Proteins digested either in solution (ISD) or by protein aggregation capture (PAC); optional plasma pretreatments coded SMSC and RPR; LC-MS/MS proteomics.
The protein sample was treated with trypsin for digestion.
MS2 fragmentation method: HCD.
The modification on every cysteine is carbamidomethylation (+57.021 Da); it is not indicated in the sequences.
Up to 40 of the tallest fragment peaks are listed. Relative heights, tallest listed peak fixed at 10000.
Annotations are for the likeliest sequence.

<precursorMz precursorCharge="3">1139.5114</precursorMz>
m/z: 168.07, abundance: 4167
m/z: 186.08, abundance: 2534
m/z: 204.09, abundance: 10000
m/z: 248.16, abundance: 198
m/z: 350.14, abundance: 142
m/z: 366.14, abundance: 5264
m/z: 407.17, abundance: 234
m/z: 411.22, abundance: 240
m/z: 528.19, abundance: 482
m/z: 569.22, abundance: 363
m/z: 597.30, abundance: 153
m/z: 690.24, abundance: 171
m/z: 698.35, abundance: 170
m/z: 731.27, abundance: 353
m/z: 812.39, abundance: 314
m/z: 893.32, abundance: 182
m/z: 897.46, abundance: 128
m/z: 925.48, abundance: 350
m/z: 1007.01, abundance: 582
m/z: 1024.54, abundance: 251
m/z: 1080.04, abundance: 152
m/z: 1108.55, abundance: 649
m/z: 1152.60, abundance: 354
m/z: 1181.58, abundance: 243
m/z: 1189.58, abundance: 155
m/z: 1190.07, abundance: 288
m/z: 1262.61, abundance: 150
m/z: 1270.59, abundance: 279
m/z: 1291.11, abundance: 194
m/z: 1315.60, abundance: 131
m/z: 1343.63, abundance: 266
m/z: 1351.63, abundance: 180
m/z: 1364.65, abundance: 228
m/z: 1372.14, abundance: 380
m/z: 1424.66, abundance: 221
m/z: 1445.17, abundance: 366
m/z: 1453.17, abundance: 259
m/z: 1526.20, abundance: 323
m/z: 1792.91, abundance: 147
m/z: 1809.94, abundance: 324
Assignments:
248.16 → y_2 +TK
411.22 → y_3 +Y
597.30 → y_4 +W
698.35 → y_5 +T
812.39 → y_6 +N
925.48 → y_7 +L
1024.54 → y_8 +V
1152.60 → y_9 +Q
168.07 → oxonium HexNAc-2H2O
186.08 → oxonium HexNAc-H2O
204.09 → oxonium HexNAc
366.14 → oxonium HexHexNAc
528.19 → oxonium Hex2HexNAc
1007.01 → Y1^2+
1080.04 → Y1+Fuc^2+
1108.55 → Y2^2+
1181.58 → Y2+Fuc^2+
1189.58 → Y3^2+
1270.59 → Y4^2+
1351.63 → Y5^2+
1809.94 → Y0
What it could be:
* LN[Glycan:HexNAc4Hex4Fuc1]DTTLQVLNTWYTK | 90%
Modifications: an N-glycan of composition HexNAc4Hex4Fuc1 on N2
Chemical formula: C144H230N24O70
Calculated monoisotopic mass: 3415.5176 Da
Mass error: -1.5 ppm
Bond coverage: 8 of 14
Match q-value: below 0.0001
Order taken from the database: L1-L6, T14-K15